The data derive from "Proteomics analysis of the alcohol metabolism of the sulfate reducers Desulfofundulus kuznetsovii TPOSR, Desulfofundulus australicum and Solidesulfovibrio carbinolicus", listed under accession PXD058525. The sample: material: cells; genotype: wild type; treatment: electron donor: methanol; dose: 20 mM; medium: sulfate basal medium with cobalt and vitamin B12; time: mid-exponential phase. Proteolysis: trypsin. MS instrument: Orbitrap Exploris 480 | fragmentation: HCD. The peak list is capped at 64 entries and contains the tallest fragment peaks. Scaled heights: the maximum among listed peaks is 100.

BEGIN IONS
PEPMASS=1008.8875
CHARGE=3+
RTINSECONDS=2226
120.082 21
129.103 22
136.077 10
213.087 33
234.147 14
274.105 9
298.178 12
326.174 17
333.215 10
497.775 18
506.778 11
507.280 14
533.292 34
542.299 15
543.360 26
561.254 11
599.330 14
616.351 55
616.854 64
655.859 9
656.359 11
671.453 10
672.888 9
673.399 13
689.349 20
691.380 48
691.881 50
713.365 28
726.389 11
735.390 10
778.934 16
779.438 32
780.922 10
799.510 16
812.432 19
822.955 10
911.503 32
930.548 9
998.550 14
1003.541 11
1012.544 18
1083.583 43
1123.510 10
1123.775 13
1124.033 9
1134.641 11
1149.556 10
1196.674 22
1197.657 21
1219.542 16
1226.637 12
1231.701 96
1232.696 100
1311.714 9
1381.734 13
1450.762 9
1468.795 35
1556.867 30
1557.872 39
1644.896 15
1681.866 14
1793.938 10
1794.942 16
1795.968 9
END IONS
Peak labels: 234.147 (y2 +SK) | 333.215 (y3 +V) | 543.360 (y5 +PI) | 671.453 (y6 +K) | 799.510 (y8 +GA) | 930.548 (y9 +M) | 1134.641 (y11 +GF) | 1231.701 (y12 +P) | 616.351 (y12++) | 672.888 (y13++ +I) | 1556.867 (y15 +PD) | 778.934 (y15++) | 713.365 (b7) | 812.432 (b8 +V) | 911.503 (b9 +V) | 1012.544 (b10 +T) | 506.778 (b10++) | 1083.583 (b11 +A) | 542.299 (b11++) | 1196.674 (b12 +L) | 655.859 (b13++ +N) | 1381.734 (b14 +A) | 691.380 (b14++) | 1468.795 (b15 +S) | 1793.938 (b18 +PDI) | 129.103 (y1-H2O) | 998.550 (y20-NH3++) | 497.775 (b10-H2O++) | 533.292 (b11-H2O++) | 1450.762 (b15-H2O) | 726.389 (b15-NH3++) | 213.087 (internal PD) | 326.174 (internal PDI) | 561.254 (internal PGFMGA) | 120.082 (imm. F) | 616.854 (y12++ isotope) | 656.359 (b13++ isotope) | 691.881 (b14++ isotope) | 1232.696 (y12 isotope) | 1557.872 (y15 isotope) | 1794.942 (b18 isotope)
Best candidate: AREAGIDVVTALNASPDIPGFMGAKPIVSK, probability 99%
Modified residues: none
Precursor error: +9.7 ppm
Intensity explained: 78%
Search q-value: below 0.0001
Measured neutral mass: 3023.641 Da
Residues whose order the peaks leave open: A1-D7, P16-D17, G20-F21, G23-A24, P26-I27, S29-K30